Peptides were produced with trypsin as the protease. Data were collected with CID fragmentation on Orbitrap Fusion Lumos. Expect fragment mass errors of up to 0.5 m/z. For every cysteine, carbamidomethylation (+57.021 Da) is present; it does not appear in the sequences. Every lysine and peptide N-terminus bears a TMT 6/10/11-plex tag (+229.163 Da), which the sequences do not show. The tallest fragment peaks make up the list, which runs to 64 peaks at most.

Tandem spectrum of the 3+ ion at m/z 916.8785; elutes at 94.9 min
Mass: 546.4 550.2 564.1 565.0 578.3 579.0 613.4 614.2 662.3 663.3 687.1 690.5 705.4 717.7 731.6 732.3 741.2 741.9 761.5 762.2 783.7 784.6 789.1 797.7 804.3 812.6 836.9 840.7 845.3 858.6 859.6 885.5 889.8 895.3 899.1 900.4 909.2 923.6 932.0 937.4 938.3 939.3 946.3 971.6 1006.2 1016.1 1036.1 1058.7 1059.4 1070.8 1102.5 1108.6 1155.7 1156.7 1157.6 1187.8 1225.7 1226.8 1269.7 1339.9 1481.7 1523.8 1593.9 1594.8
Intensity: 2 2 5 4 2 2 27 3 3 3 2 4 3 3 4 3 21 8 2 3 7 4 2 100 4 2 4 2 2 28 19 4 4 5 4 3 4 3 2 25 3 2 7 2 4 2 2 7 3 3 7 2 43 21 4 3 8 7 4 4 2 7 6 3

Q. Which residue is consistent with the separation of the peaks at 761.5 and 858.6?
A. It works out to 97.1, which fits proline (P) (residue mass 97.1).

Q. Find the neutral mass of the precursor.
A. 2747.614 Da, i.e. (m/z − 1.00728) × 3.

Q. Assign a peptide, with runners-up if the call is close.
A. EKPQANVPSALPSLPAGSGLK (0.99)

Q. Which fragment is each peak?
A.
y3	546.4
y5	690.5
y6	761.5
y7	858.6
y8	971.6
y10	1155.7
y10^2	578.3
y12	1339.9
y14	1523.8
b7	1225.7
b7^2	613.4
b10^2	741.2
b11	1593.9
b14^2	946.3
b4-H2O	923.6
b11^2 or y20^3	797.7
b14-H2O^2 or b14-NH3^2	937.4
y7 iso1	859.6
y10 iso1	1156.7
b7 iso1	1226.8
b11 iso1	1594.8

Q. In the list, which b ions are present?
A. b7, b10, b11 and b14.

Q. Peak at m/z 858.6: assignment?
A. The peak at m/z 858.6 belongs to y7, i.e. the last 7 residues (PAGSGLK), charge 1+.

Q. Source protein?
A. Craniofacial development protein 1 (CFDP1, Q9UEE9), residues 199 to 219.